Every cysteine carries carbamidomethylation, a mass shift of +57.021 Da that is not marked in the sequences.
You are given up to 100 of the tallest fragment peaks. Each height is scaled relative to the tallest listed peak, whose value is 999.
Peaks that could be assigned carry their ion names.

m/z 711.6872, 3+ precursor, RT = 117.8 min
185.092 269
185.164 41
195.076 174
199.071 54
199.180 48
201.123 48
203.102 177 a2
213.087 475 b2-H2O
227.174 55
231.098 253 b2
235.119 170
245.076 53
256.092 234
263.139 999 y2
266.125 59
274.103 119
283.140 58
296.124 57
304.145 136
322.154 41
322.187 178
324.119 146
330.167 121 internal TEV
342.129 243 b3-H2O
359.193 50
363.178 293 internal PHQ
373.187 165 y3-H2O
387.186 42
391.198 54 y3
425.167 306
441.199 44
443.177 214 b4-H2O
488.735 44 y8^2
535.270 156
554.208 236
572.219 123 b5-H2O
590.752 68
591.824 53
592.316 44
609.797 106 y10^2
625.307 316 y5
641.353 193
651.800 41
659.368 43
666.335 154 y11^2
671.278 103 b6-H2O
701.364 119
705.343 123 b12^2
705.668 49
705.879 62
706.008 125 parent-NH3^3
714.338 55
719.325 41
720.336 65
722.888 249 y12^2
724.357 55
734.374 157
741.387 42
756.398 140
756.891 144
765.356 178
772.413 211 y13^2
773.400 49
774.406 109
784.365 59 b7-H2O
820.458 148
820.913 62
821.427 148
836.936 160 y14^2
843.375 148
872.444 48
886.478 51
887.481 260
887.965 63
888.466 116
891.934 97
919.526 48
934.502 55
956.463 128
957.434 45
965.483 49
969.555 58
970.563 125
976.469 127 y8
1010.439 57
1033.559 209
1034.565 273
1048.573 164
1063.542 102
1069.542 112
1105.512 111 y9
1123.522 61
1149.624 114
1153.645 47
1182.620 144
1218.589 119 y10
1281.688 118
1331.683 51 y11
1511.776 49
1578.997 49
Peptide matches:
1) ETETEVLLLEHDVPHQPF, 99%
PTMs: none; Formula: C96H145N23O32; Theoretical neutral mass: 2132.0426 Da; Mass error: -1.3 ppm; Cleavages seen: 12 of 17; Species: Homo sapiens

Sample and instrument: Species of origin: Homo sapiens. Sample conditions: run type: fraction series; material: cell lysate tryptic digest; method: 2D SCX-RP UHPLC-MS/MS, long gradients; fraction: SCX 50 mM salt step. How were the ions fragmented? By HCD.